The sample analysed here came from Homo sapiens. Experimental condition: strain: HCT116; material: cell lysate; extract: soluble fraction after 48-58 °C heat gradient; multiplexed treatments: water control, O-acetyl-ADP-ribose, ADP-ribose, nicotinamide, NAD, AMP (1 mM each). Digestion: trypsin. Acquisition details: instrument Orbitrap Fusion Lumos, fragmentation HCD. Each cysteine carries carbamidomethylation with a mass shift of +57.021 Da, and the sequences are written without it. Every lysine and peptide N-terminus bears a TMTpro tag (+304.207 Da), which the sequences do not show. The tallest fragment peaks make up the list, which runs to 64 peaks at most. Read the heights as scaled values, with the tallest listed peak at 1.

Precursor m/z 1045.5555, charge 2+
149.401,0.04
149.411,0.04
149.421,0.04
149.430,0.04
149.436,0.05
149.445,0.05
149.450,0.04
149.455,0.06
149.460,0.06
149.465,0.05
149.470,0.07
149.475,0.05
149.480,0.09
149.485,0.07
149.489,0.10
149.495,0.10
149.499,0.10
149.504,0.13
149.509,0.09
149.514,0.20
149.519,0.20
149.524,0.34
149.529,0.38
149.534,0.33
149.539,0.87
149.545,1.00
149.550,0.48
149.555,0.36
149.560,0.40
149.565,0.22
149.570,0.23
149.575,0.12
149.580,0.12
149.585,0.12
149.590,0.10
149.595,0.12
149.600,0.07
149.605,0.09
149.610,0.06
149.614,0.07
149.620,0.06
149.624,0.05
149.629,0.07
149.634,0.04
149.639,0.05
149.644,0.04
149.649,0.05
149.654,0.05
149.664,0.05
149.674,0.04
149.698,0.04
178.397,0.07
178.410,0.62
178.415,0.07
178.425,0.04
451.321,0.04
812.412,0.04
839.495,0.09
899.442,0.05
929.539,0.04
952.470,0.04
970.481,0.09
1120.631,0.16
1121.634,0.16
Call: TNYESAPPSPQYK
Chance of being right: 0.40
Not ruled out: something else - 0.60
Observed mass: 2089.096 Da
Interpreted peaks:
m/z 451.321: y(1)+
m/z 812.412: b(4)+
m/z 839.495: y(4)+
m/z 899.442: b(5)+
m/z 952.470: b(6)-H2O+
m/z 970.481: b(6)+
m/z 1120.631: y(7)+
m/z 1121.634: y(7)+ 13C